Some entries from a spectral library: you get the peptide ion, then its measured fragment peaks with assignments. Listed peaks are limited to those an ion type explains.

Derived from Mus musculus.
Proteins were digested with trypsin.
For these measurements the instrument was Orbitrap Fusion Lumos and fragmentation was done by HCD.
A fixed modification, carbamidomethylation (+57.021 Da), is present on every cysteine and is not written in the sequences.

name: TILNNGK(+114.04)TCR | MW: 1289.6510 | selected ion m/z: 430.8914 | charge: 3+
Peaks
mz=175.118, abundance=6, label=y1+
mz=187.144, abundance=100, label=a2+
mz=199.180, abundance=3, label=int. IL-CO
mz=200.139, abundance=2, label=int. LN-CO
mz=215.138, abundance=11, label=b2+
mz=227.176, abundance=2, label=int. IL
mz=228.134, abundance=10, label=int. LN
mz=229.093, abundance=3, label=int. NN
mz=335.149, abundance=8, label=y2+
mz=339.672, abundance=2, label=y4++
mz=342.177, abundance=2, label=int. LNN
mz=368.182, abundance=4, label=y5++
mz=416.691, abundance=4, label=y6-NH3++
mz=419.170, abundance=1, label=y3-NH3+
mz=425.203, abundance=6, label=y6++
mz=436.197, abundance=36, label=y3+
mz=473.713, abundance=6, label=y7-NH3++
mz=482.230, abundance=6, label=y7++
mz=530.252, abundance=5, label=y8-NH3++
mz=538.767, abundance=6, label=y8++
mz=678.337, abundance=9, label=y4+
mz=735.352, abundance=22, label=y5+
mz=832.369, abundance=8, label=y6-NH3+
mz=849.393, abundance=26, label=y6+
mz=946.418, abundance=7, label=y7-NH3+
mz=963.437, abundance=12, label=y7+
Estimated confidence: 99%

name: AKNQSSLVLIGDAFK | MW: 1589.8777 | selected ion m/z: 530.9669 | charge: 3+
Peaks
mz=147.113, abundance=7, label=y1+
mz=185.164, abundance=7, label=int. LV-CO
mz=199.180, abundance=11, label=int. LI-CO
mz=200.139, abundance=3, label=b2+
mz=213.159, abundance=5, label=int. LV
mz=227.176, abundance=4, label=int. LI
mz=243.109, abundance=4, label=int. NQ
mz=244.093, abundance=7, label=int. GDA
mz=286.141, abundance=3, label=int. IGD
mz=294.182, abundance=12, label=y2+
mz=299.652, abundance=2, label=b6-H2O++
mz=325.679, abundance=4, label=y6++
mz=357.177, abundance=6, label=int. IGDA
mz=365.216, abundance=16, label=y3+
mz=382.221, abundance=3, label=y7++
mz=391.160, abundance=4, label=int. GDAF
mz=414.731, abundance=3, label=b8++
mz=480.244, abundance=8, label=y4+
mz=512.244, abundance=4, label=b5-NH3+
mz=537.265, abundance=100, label=y5+
mz=598.296, abundance=5, label=b6-H2O+
mz=616.302, abundance=9, label=b6+
mz=650.349, abundance=79, label=y6+
mz=701.394, abundance=3, label=a7+
mz=711.373, abundance=9, label=b7-H2O+
mz=712.365, abundance=11, label=b7-NH3+
mz=729.385, abundance=42, label=b7+
mz=763.432, abundance=80, label=y7+
mz=800.459, abundance=3, label=a8+
mz=810.439, abundance=5, label=b8-H2O+
mz=811.430, abundance=10, label=b8-NH3+
mz=828.455, abundance=39, label=b8+
mz=862.499, abundance=17, label=y8+
mz=923.532, abundance=3, label=b9-H2O+
mz=924.514, abundance=3, label=b9-NH3+
mz=941.533, abundance=15, label=b9+
Estimated confidence: 98%